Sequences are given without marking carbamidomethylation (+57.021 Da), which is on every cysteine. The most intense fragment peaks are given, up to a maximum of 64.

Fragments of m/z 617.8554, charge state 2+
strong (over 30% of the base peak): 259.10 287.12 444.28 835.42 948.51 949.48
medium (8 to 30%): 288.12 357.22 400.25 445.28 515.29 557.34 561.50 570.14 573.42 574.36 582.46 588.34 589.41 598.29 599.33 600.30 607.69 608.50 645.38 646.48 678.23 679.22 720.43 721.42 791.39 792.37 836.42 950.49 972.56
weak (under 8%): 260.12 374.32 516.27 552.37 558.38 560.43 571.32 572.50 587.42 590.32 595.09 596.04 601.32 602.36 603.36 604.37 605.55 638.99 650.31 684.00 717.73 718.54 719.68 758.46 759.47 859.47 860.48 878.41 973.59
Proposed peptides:
1) [Delta:H(2)C(2)]-LFIDYLSPLK (more likely than not, 65%)
Fragment assignments: 260.12 = y2, 357.22 = y3, 444.28 = y4, 557.34 = y5, 720.43 = y6, 835.42 = y7, 948.51 = y8, 287.12 = b2, 400.25 = b3, 515.29 = b4, 678.23 = b5, 791.39 = b6, 878.41 = b7, 259.10 = a2, 650.31 = a5, 445.28 = y4 iso1, 516.27 = b4 iso1, 558.38 = y5 iso1, 679.22 = b5 iso1, 721.42 = y6 iso1, 792.37 = b6 iso1, 836.42 = y7 iso1, 949.48 = y8 iso1

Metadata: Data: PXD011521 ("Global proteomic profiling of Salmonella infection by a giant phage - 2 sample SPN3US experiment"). Proteins were proteolysed with trypsin. Acquired on LTQ Orbitrap Velos. Low-resolution MS/MS; allow 0.5 m/z on fragment masses.